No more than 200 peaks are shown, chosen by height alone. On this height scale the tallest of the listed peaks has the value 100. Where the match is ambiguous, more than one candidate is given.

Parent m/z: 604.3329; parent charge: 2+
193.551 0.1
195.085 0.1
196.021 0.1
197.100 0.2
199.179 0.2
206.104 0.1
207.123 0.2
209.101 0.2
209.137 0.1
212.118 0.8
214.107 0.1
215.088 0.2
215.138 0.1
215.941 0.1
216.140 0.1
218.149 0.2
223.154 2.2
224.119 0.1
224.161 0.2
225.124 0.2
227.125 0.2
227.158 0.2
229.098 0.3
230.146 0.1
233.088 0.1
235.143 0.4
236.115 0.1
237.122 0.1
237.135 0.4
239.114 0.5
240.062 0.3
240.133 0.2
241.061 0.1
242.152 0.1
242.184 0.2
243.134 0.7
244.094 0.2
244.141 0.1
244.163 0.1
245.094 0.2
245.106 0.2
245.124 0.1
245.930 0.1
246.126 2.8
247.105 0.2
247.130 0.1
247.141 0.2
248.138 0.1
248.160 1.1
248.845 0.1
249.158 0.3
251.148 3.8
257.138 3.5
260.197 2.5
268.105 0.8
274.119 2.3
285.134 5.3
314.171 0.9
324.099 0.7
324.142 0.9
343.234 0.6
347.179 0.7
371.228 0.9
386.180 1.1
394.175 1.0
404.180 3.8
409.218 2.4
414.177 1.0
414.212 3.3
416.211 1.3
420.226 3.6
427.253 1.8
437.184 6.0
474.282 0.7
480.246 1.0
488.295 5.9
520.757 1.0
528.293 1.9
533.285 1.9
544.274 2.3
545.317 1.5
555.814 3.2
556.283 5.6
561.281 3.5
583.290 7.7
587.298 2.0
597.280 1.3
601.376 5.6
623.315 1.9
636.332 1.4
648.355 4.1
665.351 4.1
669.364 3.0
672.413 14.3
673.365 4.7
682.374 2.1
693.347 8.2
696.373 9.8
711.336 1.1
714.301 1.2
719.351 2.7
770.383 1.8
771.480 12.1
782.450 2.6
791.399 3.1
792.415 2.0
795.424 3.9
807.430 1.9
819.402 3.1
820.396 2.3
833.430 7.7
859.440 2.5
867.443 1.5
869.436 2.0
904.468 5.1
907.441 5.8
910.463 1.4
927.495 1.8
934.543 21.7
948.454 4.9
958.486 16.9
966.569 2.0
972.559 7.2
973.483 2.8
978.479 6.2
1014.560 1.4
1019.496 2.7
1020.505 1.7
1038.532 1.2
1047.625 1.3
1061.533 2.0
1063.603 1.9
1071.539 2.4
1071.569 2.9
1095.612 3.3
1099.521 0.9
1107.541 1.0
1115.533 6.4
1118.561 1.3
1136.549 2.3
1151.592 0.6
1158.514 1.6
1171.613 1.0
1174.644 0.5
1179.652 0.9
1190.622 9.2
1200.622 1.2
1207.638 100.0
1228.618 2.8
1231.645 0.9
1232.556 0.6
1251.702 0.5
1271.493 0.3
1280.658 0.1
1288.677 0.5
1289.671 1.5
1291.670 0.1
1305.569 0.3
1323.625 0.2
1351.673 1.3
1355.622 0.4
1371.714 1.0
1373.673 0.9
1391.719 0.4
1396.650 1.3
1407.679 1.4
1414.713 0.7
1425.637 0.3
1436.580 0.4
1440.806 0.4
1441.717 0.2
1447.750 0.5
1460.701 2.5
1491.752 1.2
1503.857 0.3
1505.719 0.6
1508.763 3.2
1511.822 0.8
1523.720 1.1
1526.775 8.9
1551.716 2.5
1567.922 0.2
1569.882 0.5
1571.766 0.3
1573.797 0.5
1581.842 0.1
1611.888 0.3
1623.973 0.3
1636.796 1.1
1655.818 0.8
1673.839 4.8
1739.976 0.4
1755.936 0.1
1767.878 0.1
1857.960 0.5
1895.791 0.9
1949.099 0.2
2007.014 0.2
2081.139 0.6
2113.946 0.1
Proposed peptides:
- C[Carbamidomethyl]IYVAIGQKR, probability 0.99
Monoisotopic mass: 1206.6543 Da; Mass error: -2.5 ppm; Explained intensity: 15%; Bonds covered: 6 of 9; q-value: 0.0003; Measured neutral mass: 1206.651 Da; Residues the ladder does not order: G7-R10
Fragment matches:
246.126  a2
247.130  a2 13C
274.119  b2
437.184  b3
488.295  y4
601.376  y5
672.413  y6
771.480  y7
934.543  y8
1047.625  y9

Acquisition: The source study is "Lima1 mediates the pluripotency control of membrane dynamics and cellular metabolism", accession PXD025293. Organism: Mus musculus. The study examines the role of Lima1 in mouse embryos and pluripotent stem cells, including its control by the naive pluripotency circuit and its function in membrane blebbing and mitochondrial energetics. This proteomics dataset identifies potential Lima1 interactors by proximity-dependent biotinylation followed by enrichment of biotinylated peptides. Experimental condition: treatment: proximity-dependent biotinylation of Lima1 interactors; extract: anti-biotin antibody enrichment of biotinylated peptides. The digestion used trypsin. MS instrument: timsTOF Pro. Charge deconvolution was applied to those fragments whose charge was readable.